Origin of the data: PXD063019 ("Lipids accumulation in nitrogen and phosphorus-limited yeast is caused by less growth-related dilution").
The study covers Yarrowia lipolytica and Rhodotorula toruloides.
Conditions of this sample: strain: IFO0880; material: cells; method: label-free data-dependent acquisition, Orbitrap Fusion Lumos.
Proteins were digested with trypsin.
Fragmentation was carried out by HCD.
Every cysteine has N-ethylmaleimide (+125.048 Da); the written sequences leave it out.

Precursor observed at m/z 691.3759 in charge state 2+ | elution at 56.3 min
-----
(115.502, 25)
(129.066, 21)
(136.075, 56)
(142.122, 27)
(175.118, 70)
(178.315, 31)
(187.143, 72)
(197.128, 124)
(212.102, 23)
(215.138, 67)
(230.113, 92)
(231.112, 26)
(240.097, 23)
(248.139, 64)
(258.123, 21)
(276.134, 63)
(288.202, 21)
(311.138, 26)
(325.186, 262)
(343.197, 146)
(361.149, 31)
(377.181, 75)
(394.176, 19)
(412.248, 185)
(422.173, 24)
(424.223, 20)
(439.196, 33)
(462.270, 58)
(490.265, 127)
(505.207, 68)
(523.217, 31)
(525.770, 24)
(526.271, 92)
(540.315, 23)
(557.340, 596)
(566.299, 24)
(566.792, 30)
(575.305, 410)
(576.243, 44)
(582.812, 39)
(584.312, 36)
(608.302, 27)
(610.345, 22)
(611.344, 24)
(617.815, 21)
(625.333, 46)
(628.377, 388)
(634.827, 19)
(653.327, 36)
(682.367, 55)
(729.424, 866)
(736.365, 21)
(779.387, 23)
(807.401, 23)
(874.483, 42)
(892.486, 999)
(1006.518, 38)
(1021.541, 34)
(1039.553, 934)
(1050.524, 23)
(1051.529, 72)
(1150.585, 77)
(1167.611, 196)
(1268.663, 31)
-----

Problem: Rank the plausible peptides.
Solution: LTQFYTAPTAIR [near certain]

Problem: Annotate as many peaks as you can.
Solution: 175.12 y1 +R | 288.20 y2 +I | 557.34 y5 +PTA | 628.38 y6 +A | 729.42 y7 +T | 892.49 y8 +Y | 1039.55 y9 +F | 1167.61 y10 +Q | 584.31 y10^2 | 1268.66 y11 +T | 215.14 b2 +LT | 343.20 b3 +Q | 490.27 b4 +F | 653.33 b5 +Y | 540.32 y5-NH3 | 611.34 y6-NH3 | 874.48 y8-H2O | 1021.54 y9-H2O | 1150.59 y10-NH3 | 575.31 y10-H2O^2 | 197.13 b2-H2O | 325.19 b3-H2O | 736.37 b6-H2O | 807.40 b7-H2O | 187.14 a2 | 462.27 a4 | 625.33 a5 | 682.37 parent-H2O^2 | 212.10 internal TQ-H2O | 230.11 internal TQ | 248.14 internal QF-CO | 276.13 internal QF | 311.14 internal FY | 377.18 internal TQF | 439.20 internal QFY | 136.08 immonium Y

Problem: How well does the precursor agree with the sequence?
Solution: Compared with the calculated m/z (691.3774), the error amounts to -2.1 ppm.

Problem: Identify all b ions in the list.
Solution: b2, b3, b4 and b5.